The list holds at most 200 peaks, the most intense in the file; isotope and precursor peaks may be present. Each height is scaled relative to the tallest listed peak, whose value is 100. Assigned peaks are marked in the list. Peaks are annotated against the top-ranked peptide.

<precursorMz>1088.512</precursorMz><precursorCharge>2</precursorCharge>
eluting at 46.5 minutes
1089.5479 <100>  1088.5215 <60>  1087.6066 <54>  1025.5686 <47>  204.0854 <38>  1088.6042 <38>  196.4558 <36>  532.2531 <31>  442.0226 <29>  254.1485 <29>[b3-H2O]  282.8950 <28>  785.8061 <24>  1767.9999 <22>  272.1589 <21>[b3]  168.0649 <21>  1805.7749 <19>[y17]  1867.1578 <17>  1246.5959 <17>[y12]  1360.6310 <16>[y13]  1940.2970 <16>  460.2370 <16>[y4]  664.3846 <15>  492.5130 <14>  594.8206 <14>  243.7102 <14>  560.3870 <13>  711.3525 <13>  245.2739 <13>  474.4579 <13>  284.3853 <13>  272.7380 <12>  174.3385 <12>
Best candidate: VTAVMNEANGNQTASVESPEK - 90%
Molecular formula: C88H146N26O36S | Explained intensity: 14% | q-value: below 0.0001 | Species: Sparus aurata | Observed mass: 2175.009 Da

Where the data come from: This sample is of Sparus aurata origin. Sample details: material: skin mucus; treatment: hypoxia. The digest was prepared with trypsin. Instrument: Q Exactive.